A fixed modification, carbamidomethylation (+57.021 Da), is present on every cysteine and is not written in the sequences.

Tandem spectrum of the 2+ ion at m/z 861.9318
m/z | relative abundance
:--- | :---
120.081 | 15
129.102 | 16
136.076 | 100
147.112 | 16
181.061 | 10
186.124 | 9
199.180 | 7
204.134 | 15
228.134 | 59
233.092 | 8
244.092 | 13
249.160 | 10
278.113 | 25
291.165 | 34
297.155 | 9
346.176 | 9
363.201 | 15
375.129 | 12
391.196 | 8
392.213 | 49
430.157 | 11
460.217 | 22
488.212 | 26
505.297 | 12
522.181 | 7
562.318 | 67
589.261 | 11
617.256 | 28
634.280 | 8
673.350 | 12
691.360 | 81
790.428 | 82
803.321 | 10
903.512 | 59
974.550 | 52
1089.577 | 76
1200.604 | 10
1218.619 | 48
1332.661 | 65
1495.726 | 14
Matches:
1. GGLYNEDALLEGLSSGK (prob. 99%)
Modifications: none; Error: +1.1 ppm; Matched intensity: 71%; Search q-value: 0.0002; Order not shown by the fragments: G1-L3, L10-S14
Peak labels: 136.076 (Imm-Y) | 790.428 (y8) | 1089.577 (y11) | 1332.661 (y13) | 228.134 (b3) | 903.512 (y9) | 974.550 (y10) | 1218.619 (y12) | 291.165 (y3) | 617.256 (b6-NH3) | 488.212 (b5-NH3) | 278.113 (int. YN) | 129.102 (y1-H2O) | 147.112 (y1) | 363.201 (a4) | 204.134 (y2) | 1495.726 (y14) | 244.092 (int. NE) | 430.157 (int. NEDA) | 803.321 (b8-NH3) | 1200.604 (y12-H2O) | 186.124 (y2-H2O) | 391.196 (b4) | 634.280 (b6) | 522.181 (int. YNED)

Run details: Proteins were cut into peptides with trypsin.